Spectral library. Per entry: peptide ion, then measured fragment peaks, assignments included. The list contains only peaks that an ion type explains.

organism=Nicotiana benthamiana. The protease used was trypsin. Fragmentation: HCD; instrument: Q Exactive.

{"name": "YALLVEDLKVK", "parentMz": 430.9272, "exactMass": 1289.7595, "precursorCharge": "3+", "ms2": [[157.133, 325, "int AL-CO"], [185.128, 322, "int AL"], [185.165, 377, "int LV-CO"], [199.180, 598, "int LL-CO"], [207.113, 999, "a2"], [213.159, 116, "int LV"], [227.175, 388, "int LL"], [235.107, 500, "b2"], [246.181, 142, "y2"], [298.212, 136, "int ALL"], [344.144, 202, "int VED"], [348.192, 223, "b3"], [357.214, 112, "y6-H2O²⁺"], [374.275, 171, "y3"], [415.753, 113, "y7²⁺"], [457.227, 135, "int LVED"], [487.359, 263, "y4"], [602.390, 364, "y5"], [713.421, 177, "y6-H2O"], [731.430, 863, "y6"], [830.497, 896, "y7"], [943.581, 296, "y8"]]}
Posterior probability: 0.99

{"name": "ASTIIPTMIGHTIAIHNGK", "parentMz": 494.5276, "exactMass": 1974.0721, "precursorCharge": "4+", "ms2": [[159.076, 505, "b2"], [204.134, 537, "y2"], [242.113, 452, "b3-H2O"], [455.235, 501, "y4"], [497.269, 540, "y14³⁺"], [497.604, 542, "y14³⁺ iso1"], [639.360, 758, "y6"], [646.353, 654, "y12²⁺"], [696.874, 673, "y13²⁺"], [745.402, 999, "y14²⁺"], [853.482, 484, "y8"], [1047.565, 487, "y10"]]}
Posterior probability: 0.99

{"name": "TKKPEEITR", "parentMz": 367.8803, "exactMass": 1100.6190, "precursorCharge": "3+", "ms2": [[175.119, 419, "y1"], [226.155, 110, "int KP"], [230.150, 70, "b2"], [257.198, 122, "int KK"], [259.142, 68, "y2-NH3"], [276.167, 400, "y2"], [361.880, 179, "precursor-H2O³⁺"], [372.701, 227, "y6²⁺"], [389.252, 381, "y3"], [427.743, 124, "y7-H2O²⁺"], [436.748, 283, "y7²⁺"], [500.285, 222, "y4-H2O"], [500.793, 79, "y8²⁺"], [518.296, 337, "y4"], [629.333, 94, "y5-H2O"], [647.342, 194, "y5"], [726.376, 79, "y6-H2O"], [744.391, 999, "y6"]]}
Posterior probability: 0.99

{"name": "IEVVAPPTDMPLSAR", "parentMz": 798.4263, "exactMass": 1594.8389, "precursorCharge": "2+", "ms2": [[171.113, 20, "int VA"], [171.148, 16, "int VV-CO"], [175.119, 19, "y1"], [199.144, 33, "int VV"], [215.138, 54, "a2"], [229.117, 28, "int EV"], [243.133, 279, "b2"], [270.180, 29, "int VVA"], [310.175, 27, "int EVV-H2O"], [328.186, 47, "int EVV"], [342.201, 215, "b3"], [399.222, 81, "int EVVA"], [411.185, 17, "int PPTD"], [441.270, 56, "b4"], [484.311, 26, "a5"], [494.247, 42, "y9²⁺"], [512.310, 23, "b5"], [542.775, 427, "y10²⁺"], [674.363, 120, "y6"], [789.393, 17, "y7"], [890.437, 20, "y8"], [987.490, 131, "y9"], [1066.525, 18, "y10-H2O"], [1067.516, 28, "y10-NH3"], [1084.542, 999, "y10"], [1155.579, 246, "y11"], [1254.646, 99, "y12"], [1353.719, 25, "y13"]]}
Posterior probability: 0.99

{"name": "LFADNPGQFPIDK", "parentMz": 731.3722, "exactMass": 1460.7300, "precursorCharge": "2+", "ms2": [[233.164, 720, "a2"], [261.159, 429, "b2"], [262.138, 194, "y2"], [283.139, 204, "int PGQ"], [301.114, 79, "int ADN"], [332.195, 78, "b3"], [430.210, 80, "int PGQF"], [451.241, 114, "y8²⁺"], [472.275, 743, "y4"], [619.345, 294, "y5"], [804.422, 169, "y7"], [901.475, 999, "y8"], [1015.518, 207, "y9"], [1130.542, 250, "y10"], [1201.581, 403, "y11"]]}
Posterior probability: 0.99